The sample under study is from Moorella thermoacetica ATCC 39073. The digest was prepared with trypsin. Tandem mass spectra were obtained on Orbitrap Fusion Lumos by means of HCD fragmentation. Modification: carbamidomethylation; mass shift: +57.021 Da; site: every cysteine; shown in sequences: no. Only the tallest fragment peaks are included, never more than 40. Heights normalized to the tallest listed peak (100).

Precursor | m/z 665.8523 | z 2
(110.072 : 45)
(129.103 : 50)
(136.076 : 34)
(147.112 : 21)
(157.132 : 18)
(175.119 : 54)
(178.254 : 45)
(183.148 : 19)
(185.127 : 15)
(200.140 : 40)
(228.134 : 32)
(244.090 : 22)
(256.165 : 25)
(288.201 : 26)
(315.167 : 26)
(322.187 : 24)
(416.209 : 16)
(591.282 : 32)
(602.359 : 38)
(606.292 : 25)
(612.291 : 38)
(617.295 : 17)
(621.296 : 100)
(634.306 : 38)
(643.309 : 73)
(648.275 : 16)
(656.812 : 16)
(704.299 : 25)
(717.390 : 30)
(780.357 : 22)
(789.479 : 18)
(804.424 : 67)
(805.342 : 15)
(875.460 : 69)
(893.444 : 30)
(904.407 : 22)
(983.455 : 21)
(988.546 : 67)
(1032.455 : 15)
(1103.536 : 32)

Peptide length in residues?
The peptide is 14 residues long.

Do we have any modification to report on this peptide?
Yes, as follows: deamidation on N8.

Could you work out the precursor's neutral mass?
1329.690 Da, which is the difference m/z − 1.00728 multiplied by 2.

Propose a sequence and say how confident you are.
GEGVLASN[Deamidated]GALSVR (secure, 99%)

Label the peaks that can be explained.
175.119: y1
602.359: y6
717.390: y7
804.424: y8
875.460: y9
988.546: y10
244.090: b3